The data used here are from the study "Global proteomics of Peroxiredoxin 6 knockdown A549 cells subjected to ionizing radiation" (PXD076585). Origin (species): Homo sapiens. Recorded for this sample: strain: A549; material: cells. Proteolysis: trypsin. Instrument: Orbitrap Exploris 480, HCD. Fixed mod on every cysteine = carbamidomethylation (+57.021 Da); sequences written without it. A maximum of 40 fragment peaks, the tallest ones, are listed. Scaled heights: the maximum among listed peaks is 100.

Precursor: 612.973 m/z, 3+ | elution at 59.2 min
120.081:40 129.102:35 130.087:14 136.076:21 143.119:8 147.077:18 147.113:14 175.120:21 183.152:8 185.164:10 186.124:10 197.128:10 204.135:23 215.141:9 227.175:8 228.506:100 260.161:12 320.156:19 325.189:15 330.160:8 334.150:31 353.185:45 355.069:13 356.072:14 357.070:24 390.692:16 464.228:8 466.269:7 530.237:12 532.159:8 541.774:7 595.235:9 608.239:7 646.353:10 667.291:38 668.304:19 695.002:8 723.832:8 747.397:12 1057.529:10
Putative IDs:
* [-17.0265]-QRFDHIFYTGNTAVGK, probability 99%
Modifications: cyclisation to pyroglutamate on the N-terminus; Calculated mass: 1835.8955 Da; Bonds covered: 8 of 15; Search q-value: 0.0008; Protein's organism: Homo sapiens; Observed mass: 1835.897 Da; Order not fixed by the main ion series: Q1-D4, G10-V14
Fragment annotation:
y1 147.11
y2 204.14
y7 646.35
y8 747.40
y10 1057.53
b4 530.24
b5 667.29
b5^2+ 334.15
b6^2+ 390.69
b7^2+ 464.23
y1-18 129.10
y1-17 130.09
y2-18 186.12
b12-17^2+ 723.83
imm. F 120.08
imm. Y 136.08